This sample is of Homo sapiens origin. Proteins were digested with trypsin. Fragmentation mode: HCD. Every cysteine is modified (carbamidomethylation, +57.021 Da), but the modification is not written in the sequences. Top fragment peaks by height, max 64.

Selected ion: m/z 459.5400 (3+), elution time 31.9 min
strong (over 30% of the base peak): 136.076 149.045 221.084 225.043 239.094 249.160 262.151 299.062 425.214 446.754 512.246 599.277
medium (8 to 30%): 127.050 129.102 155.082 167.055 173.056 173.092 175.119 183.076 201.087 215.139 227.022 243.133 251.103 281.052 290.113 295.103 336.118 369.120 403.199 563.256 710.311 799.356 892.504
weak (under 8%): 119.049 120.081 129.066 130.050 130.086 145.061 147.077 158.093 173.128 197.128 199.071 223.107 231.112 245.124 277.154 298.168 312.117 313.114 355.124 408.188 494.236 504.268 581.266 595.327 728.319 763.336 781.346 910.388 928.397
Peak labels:
Imm-Y 136.076
a2 145.061
y1-NH3 158.093
b2 173.056
y1 175.119
y2-NH3 245.124
y2 262.151
b3 336.118
y3-NH3 408.188
y3 425.214
y4-H2O 494.236
y4 512.246
y5-H2O 581.266
y5 599.277
y6-H2O 710.311
y6 728.319
y7-H2O 781.346
y7 799.356
y8-H2O 910.388
y8 928.397
Call: GDYIEAESSYSR
Confidence: 90%
Competing matches: none found
PTMs: none; Elemental formula: C58H85N15O24; Monoisotopic mass: 1375.5892 Da; Precursor error: +6.5 ppm; Source protein: Tetratricopeptide repeat protein 1 (TTC1, Q99614); Location: 130-141; Neutral mass: 1375.598 Da